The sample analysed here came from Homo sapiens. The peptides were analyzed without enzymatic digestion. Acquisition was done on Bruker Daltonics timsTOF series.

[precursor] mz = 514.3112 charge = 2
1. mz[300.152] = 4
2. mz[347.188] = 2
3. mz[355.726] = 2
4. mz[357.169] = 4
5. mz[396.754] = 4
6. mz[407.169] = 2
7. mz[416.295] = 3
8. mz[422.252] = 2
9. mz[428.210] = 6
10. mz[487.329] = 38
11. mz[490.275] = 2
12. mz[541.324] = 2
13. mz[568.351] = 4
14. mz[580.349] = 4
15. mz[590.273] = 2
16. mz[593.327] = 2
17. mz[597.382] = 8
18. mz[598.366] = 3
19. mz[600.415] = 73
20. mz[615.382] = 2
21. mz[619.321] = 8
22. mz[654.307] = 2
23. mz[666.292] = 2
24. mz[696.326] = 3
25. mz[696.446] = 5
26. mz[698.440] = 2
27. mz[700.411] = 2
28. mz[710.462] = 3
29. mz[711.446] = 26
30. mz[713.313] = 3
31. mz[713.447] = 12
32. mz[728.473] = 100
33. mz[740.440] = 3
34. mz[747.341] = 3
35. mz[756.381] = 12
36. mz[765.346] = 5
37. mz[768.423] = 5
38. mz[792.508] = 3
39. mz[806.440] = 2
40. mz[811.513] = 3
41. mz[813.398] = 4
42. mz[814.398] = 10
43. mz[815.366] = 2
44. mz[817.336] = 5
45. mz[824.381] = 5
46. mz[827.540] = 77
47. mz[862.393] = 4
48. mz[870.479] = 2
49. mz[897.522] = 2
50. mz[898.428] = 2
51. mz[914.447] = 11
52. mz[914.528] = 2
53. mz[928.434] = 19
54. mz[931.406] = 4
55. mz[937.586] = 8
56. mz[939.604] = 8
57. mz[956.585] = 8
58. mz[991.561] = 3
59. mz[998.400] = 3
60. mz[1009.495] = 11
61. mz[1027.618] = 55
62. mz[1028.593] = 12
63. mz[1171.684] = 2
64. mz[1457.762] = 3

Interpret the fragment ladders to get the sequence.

The neutral mass is 1026.608 Da for the 2+ precursor at m/z 514.3112.

Start at 19.018 (water plus a proton) and follow the y series from the C-terminus:
y ion 416.295: +397.277 = an open gap
y ion 487.329: +71.034 = A
y ion 600.415: +113.086 = L/I
y ion 728.473: +128.058 = Q
y ion 827.540: +99.067 = V
y ion 956.585: +129.045 = E
Spacing between the final y ion and MH+: 71.03 = A

With a proton (1.007) as the starting point, the b ladder from the N-terminus reads:
b ion 300.152: +299.145 = tentatively L/I + W, order unknown
b ion 428.210: +128.058 = Q
b ion 768.423: +340.213 = an open gap
Remainder from the last b ion to MH+ minus water: 241.18 = tentatively K + L/I, order unknown

Given the precursor mass, the b ion at 768.423 and the y ion at 416.295 break bonds that are 156.10 apart: R

That gives AEVQLAR[241.18 Da]; these steps do not settle the rest. L stands for leucine or isoleucine, which have the same mass.

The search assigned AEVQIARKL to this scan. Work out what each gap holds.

The gap of 241.18 is KL, calculated 241.179.
The whole peptide comes to 1026.619 Da, against 1026.608 measured.

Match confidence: almost certain
Labelled peaks:
- 300.152: b3
- 357.169: internal EVQ
- 416.295: y3
- 428.210: b4
- 487.329: y4
- 600.415: y5
- 711.446: y6-NH3
- 728.473: y6
- 740.440: a7
- 768.423: b7
- 827.540: y7
- 956.585: y8
- 1027.618: precursor